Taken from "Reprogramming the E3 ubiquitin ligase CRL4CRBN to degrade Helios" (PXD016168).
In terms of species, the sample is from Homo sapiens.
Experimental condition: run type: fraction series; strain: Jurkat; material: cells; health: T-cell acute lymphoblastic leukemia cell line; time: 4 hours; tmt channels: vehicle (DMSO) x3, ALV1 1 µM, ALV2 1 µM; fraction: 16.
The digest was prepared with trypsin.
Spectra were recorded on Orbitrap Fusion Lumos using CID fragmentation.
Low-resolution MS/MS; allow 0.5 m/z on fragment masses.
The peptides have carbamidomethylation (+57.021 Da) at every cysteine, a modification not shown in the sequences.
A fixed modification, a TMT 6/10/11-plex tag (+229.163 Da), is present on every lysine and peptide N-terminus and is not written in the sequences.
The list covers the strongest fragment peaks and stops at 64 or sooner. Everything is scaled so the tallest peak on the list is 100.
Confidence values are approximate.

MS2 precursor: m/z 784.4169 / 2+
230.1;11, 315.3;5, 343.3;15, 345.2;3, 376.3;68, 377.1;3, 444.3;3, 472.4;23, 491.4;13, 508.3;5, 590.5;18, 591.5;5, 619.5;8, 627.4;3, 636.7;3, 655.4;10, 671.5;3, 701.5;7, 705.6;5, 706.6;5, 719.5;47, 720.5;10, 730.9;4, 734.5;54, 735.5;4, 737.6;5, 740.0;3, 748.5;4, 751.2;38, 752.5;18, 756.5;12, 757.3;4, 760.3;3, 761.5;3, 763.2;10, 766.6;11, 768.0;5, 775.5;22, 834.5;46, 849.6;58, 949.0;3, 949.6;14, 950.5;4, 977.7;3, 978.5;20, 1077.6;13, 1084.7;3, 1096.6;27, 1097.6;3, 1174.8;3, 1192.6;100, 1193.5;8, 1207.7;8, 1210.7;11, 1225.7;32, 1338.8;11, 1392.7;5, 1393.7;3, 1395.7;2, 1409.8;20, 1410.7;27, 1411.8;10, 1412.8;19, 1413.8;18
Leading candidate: IEFDN(+0.98)EVDK
Confidence in the match: 0.99
Modified residues: deamidation on N5; Theoretical neutral mass: 1566.8183 Da; Bonds covered: 8 of 8; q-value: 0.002
Identified fragments:
* 315.3 = a1
* 343.3 = b1
* 376.3 = y1
* 377.1 = y1+i
* 444.3 = a2
* 472.4 = b2
* 491.4 = y2
* 590.5 = y3
* 619.5 = b3
* 701.5 = y4-H2O
* 719.5 = y4
* 720.5 = y4+i
* 734.5 = b4
* 735.5 = b4+i
* 775.5 = p-H2O^2
* 834.5 = y5
* 849.6 = b5
* 949.6 = y6
* 978.5 = b6
* 1077.6 = b7
* 1096.6 = y7
* 1097.6 = y7+i
* 1192.6 = b8
* 1193.5 = b8+i
* 1207.7 = y8-H2O
* 1225.7 = y8